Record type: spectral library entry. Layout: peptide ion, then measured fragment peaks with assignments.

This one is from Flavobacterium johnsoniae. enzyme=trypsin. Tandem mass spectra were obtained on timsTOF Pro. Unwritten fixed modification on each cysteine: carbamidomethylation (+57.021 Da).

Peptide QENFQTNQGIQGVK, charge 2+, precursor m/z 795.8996
230.113   0.014 a2
258.109   0.030 b2
303.202   0.058 y3
354.141   0.020 b3-H2O
355.125   0.148 b3-NH3
356.134   0.021
372.151   0.067 b3
391.162   0.015 ENF internal
413.255   0.036 y4-H2O
414.235   0.014 y4-NH3
431.262   0.160 y4
455.195   0.012
457.172   0.028
473.207   0.015
474.196   0.106
481.158   0.011
486.207   0.013
491.221   0.046
501.207   0.031 b4-H2O
502.196   0.087 b4-NH3
512.206   0.014
519.222   0.088 b4
524.245   0.011
527.793   0.019 y10-H2O^2
536.279   0.017
544.347   0.030 y5
572.269   0.013
585.245   0.018
601.368   0.188 y6
602.210   0.016
610.832   0.011
612.245   0.014
613.223   0.028
629.267   0.017 b5-H2O
630.252   0.080 b5-NH3
647.282   0.062 b5
648.276   0.019
649.823   0.019
653.335   0.012
664.806   0.023
668.351   0.011
673.320   0.013
712.399   0.041 y7-NH3
713.286   0.030
715.285   0.016
722.854   0.015 y13-H2O^2
729.426   0.122 y7
730.312   0.014 b6-H2O
731.298   0.034 b6-NH3
731.428   0.012
733.370   0.035
748.329   0.032 b6
765.887   0.014
770.365   0.021
778.881   0.014
827.445   0.013
828.325   0.025
843.471   0.180 y8
845.338   0.017 b7-NH3
854.436   0.011
862.376   0.021 b7
926.487   0.027
928.507   0.014
939.381   0.016
944.517   0.308 y9
946.519   0.031
956.384   0.027
973.407   0.049 b8-NH3
1030.430   0.030 b9-NH3
1036.525   0.010
1047.449   0.020 b9
1055.553   0.049 y10-NH3
1072.576   0.209 y10
1143.462   0.013
1160.529   0.018 b10
1203.727   0.021
1219.643   0.132 y11
1288.598   0.016 b11
1315.683   0.020 y12-H2O
1333.696   0.150 y12
1462.745   0.012 y13
1473.689   0.027
1555.751   0.271
1558.738   0.036
1572.771   0.882
1590.784   1.000 parent
1594.796   0.037
Chance of being right: 99%